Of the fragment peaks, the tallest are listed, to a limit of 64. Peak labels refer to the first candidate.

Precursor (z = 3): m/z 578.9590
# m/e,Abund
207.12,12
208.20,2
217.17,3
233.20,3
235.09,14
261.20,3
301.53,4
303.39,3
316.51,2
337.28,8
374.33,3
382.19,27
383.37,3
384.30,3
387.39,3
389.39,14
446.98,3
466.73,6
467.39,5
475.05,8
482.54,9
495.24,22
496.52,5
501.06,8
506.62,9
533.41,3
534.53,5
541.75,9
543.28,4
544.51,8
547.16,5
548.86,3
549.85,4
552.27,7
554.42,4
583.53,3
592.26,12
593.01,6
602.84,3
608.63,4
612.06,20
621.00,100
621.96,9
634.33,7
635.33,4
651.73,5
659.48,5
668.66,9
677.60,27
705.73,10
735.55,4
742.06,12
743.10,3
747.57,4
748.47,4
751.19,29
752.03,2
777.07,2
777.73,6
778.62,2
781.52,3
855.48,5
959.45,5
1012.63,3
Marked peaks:
ion	m/z
a2+	207.12
b2+	235.09
b3+	382.19
b3+ isotope	383.37
b4+	495.24
y8++	506.62
y9++	541.75
b5+	552.27
y10++	592.26
y11++	621.00
y12++	677.60
y6+	735.55
y13-H2O++	742.06
y13++	751.19
Suggested sequence: AYFLGTAM(ox)EPHQVVR (confidence 0.99)
Molecular formula: C78H119N21O22S; Explained intensity: 53%; Bond coverage: 7 of 14; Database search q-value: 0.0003; Observed mass: 1733.855 Da; Residues whose order the peaks leave open: A1-Y2, M8-E9, P10-R15

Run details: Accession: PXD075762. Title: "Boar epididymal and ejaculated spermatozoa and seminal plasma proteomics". The sample is from Sus scrofa domesticus. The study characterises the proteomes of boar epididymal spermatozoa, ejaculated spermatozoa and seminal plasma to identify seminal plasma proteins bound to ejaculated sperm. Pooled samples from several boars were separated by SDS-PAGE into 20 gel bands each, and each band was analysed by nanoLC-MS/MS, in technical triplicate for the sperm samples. Conditions of this sample: strain: Pietrain; material: epididymal spermatozoa; health: mature fertile; fraction: gel band 16; extract: SDS extraction, SDS-PAGE in-gel tryptic digest. Protease: trypsin. Setup: LTQ Orbitrap Velos, CID. The fragment scans are low resolution (about ±0.5 m/z).